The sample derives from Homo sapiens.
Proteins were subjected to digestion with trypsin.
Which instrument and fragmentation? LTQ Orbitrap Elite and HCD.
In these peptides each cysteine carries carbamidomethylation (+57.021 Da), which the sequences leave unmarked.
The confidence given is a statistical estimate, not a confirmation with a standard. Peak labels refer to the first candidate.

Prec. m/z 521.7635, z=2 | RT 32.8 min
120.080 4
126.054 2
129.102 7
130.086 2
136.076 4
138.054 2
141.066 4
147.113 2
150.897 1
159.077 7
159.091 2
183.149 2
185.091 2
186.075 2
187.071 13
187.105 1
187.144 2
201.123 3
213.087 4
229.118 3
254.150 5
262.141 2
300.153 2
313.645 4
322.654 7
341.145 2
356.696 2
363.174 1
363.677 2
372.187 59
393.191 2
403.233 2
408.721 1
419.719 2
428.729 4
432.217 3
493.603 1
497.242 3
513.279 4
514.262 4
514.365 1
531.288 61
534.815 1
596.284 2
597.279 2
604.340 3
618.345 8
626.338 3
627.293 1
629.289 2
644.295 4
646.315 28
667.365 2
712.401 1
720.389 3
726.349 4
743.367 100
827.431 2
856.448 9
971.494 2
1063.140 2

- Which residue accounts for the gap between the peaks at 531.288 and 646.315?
  The distance between the peaks is 115.027, which fits the residue mass of aspartate (D), 115.027.

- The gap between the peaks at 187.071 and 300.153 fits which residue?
  Observed 113.082, residue mass 113.084, matched to leucine or isoleucine (L/I).

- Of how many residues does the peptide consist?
  Residues: 9.

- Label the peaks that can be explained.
  - 403.23: y3
- 531.29: y4
- 646.32: y5
- 743.37: y6
- 372.19: y6^2
- 856.45: y7
- 428.73: y7^2
- 187.07: b2
- 300.15: b3
- 229.12: y2-18
- 513.28: y4-18
- 514.26: y4-17
- 629.29: y5-17
- 363.68: y6-17^2
- 419.72: y7-18^2
- 159.08: a2
- 185.09: PD-28 internal
- 213.09: PD internal
- 341.15: PDQ internal
- 497.24: PDQR internal

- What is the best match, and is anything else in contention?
  ADLPDQREV
Probability: 0.99

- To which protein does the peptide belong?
  Ras-related protein Rab-27B (RAB27B, O00194), residues 135 to 143.

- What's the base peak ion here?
  The identity of the m/z 743.367 peak is y6: the last 6 residues (PDQREV), charge 1+.

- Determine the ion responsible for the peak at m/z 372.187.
  m/z 372.187 corresponds to y6^2, i.e. the last 6 residues (PDQREV), charge 2+.

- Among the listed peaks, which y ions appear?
  y3, y4, y5, y6 and y7.